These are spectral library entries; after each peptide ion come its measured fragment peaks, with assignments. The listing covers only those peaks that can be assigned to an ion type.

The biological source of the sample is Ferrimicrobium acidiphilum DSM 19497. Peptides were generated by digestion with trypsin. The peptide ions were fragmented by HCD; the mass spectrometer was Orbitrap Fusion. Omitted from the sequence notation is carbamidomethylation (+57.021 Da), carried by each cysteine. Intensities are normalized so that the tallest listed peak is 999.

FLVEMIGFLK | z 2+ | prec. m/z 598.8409
120.081 365 imm(F)
129.102 31 y1-H2O
201.123 48 internal VE-CO
229.117 47 internal VE
233.165 659 a2
261.160 364 b2
407.264 51 y3
464.289 134 y4
577.373 122 y5
708.414 286 y6
837.456 536 y7
936.525 999 y8
1049.608 143 y9
Match probability: 99%

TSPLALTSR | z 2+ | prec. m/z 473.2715
161.092 150 a2
175.119 16 y1
183.149 209 internal PL-CO
189.087 124 b2
211.144 151 internal PL
262.151 19 y2
268.129 26 b3-H2O
282.182 62 internal PLA
363.199 89 y3
370.227 18 y7-H2O²⁺
379.232 999 y7²⁺
395.265 13 internal PLAL
422.749 32 y8²⁺
464.266 12 parent-H2O²⁺
476.283 166 y4
547.320 635 y5
660.404 269 y6
740.433 11 y7-NH3
757.456 532 y7
844.484 13 y8
Match probability: 99%

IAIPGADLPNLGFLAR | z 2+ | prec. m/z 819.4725
155.081 11 internal PG
157.132 10 a2
185.127 76 b2
226.117 13 internal PGA
298.212 23 b3
341.145 77 internal PGAD
454.229 92 internal PGADL
563.329 31 y5
638.352 13 b7
661.864 14 y13-H2O²⁺
670.870 999 y13²⁺
727.413 120 y14²⁺
790.452 15 y7
887.510 361 y8
1000.594 105 y9
1115.620 75 y10
1186.653 34 y11
1243.679 67 y12
1340.731 419 y13
Match probability: 99%

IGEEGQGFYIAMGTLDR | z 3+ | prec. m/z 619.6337
175.119 111 y1
185.128 29 internal IA
249.160 36 internal YI-CO
277.154 30 internal YI
290.145 34 y2
346.672 24 y6²⁺
403.229 80 y3
429.199 34 b4
504.278 156 y4
543.288 81 y5-H2O
561.298 999 y5
614.280 60 b6
653.288 23 b7-H2O
654.271 29 b7-NH3
671.301 49 b7
674.328 74 y6-H2O
692.339 727 y6
745.366 105 y7-H2O
763.375 939 y7
790.373 42 a8
800.354 104 b8-H2O
818.366 334 b8
858.452 30 y8-H2O
876.458 206 y8
953.432 65 a9
963.420 165 b9-H2O
981.428 562 b9
1039.515 75 y9
1076.499 39 b10-H2O
1094.511 161 b10
1147.532 30 b11-H2O
1148.537 42 b11-H2O isotope
1165.546 137 b11
Match probability: 99%